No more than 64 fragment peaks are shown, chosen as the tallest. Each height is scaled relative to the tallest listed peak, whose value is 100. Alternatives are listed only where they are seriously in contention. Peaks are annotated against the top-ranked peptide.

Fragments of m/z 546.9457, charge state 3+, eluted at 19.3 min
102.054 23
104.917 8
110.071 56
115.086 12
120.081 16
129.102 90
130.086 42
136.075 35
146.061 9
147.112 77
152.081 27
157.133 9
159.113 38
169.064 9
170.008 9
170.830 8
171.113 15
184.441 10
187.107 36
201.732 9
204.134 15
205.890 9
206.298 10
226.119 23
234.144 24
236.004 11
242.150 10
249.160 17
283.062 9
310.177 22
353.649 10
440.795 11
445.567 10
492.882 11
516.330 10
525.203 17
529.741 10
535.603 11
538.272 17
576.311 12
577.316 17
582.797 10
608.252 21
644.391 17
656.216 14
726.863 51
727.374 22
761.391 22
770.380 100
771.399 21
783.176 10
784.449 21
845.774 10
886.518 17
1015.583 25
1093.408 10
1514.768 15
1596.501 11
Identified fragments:
770.380 → y13(2+)
129.102 → y1-H2O
147.112 → y1
110.071 → imm(H)
726.863 → y12(2+)
130.086 → y1-NH3
159.113 → a2
187.107 → b2
226.119 → b3-H2O
102.054 → imm(E)
886.518 → y7
644.391 → y5
516.330 → y4
First choice: VSGN[+0.9840]QHEELQNVRK
Conf.: 0.60
Runners-up: VSGNQ[+0.9840]HEELQNVRK (0.30)
These differ only in where the modification sits.
Protein: Atlastin-1 (ATL1, Q8WXF7)
Protein positions: 242-255
Species: Homo sapiens

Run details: Origin (species): Homo sapiens. Protein digestion was performed with trypsin. MS/MS fragmentation: HCD.